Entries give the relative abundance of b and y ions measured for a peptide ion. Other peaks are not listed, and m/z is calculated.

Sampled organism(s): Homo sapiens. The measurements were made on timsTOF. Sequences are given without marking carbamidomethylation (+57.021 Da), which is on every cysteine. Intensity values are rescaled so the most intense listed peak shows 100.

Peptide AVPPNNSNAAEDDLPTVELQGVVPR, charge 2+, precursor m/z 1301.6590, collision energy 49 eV
268.166	100	b3
272.172	83	y2
371.240	88	y3
527.330	65	y5
680.336	88	b7
768.473	63	y7
865.416	27	b9
897.515	63	y8
1194.684	43	y11
1295.550	53	b13
1408.634	88	b14
1422.795	38	y13
1537.822	27	y14

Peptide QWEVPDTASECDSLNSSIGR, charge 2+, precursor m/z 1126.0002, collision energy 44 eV
315.145	65	b2
444.188	84	b3
519.289	35	y5
543.256	100	b4
633.331	35	y6
755.336	57	b6
833.448	42	y8
856.384	40	b7
948.474	58	y9
1143.495	50	b10
1324.580	40	y12
1395.617	23	y13
1611.692	16	y15

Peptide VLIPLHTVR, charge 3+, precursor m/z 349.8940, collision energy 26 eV
213.160	80	b2
256.651	98	y4++
274.187	22	y2
361.719	23	y6++
375.235	71	y3
512.294	100	y4
625.378	75	y5
722.431	30	y6
835.515	52	y7

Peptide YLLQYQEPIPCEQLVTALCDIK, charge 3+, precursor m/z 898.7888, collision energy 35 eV
260.197	42	y2
390.239	50	b3
518.297	57	b4
535.254	41	y4
648.339	64	y5
681.361	69	b5
719.376	59	y6
725.357	92	y12++
773.884	74	y13++
809.419	26	b6
820.423	65	y7
830.426	58	y14++
878.952	83	y15++
919.492	77	y8
938.462	51	b7
943.474	20	y16++
1007.503	63	y17++
1032.576	51	y9
1035.515	83	b8
1148.599	100	b9
1153.064	90	y19++
1160.634	44	y10
1449.708	30	y12
1534.725	42	b12
1546.760	45	y13

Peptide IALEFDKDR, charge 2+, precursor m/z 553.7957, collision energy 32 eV
290.146	9	y2
298.213	47	b3
418.241	23	y3
427.255	25	b4
533.268	42	y4
574.324	13	b5
680.336	79	y5
689.350	20	b6
809.379	100	y6
922.463	65	y7
932.472	9	b8
993.500	16	y8